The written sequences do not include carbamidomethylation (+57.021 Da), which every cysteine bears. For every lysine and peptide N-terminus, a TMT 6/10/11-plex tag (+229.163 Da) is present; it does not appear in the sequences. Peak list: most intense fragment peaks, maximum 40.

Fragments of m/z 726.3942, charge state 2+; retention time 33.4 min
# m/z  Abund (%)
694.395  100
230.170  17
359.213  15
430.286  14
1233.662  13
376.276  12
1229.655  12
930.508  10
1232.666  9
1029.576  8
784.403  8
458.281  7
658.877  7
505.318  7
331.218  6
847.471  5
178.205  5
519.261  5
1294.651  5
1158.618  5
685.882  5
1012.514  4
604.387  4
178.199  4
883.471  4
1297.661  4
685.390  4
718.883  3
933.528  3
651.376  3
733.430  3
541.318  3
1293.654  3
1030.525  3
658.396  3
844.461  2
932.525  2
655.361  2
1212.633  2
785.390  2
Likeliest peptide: EVM[Oxidation]NEVEK
Est. probability: 99%
Modified residues: oxidation on M3; Chemical formula: C56[13C]8H108N12[15N]2O21S; Monoisotopic mass: 1450.7743 Da; Error: -0.3 ppm; Matched intensity: 69%; Bond coverage: 7 of 7; Protein match: STE20-like serine/threonine-protein kinase (Slk, O54988); Observed mass: 1450.774 Da; Residues the ladder does not order: none
Ion assignments: prec-CH4SO^2 at 694.395 | tag ion at 230.170 | b1 at 359.213 | a2 at 430.286 | y1 at 376.276 | y6-CH4SO at 930.508 | y7-CH4SO at 1029.576 | b5-CH4SO at 784.403 | b2 at 458.281 | y2 at 505.318 | a1 at 331.218 | y5 at 847.471 | b7-CH4SO at 1012.514 | y3 at 604.387 | b6-CH4SO at 883.471 | y4 at 733.430 | b3-CH4SO at 541.318 | b4-CH4SO at 655.361

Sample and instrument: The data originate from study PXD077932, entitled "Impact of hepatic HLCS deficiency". Organism(s): Mus musculus. Recorded for this sample: run type: fraction series; material: liver; genotype: Hlcs floxed; time: 24 h fasted; tmt mix: eGFP-injected control and iCre-injected Hlcs liver knockout; fraction: 12. The protein sample was treated with trypsin for digestion. Instrument: Orbitrap Fusion Lumos; fragmentation: HCD.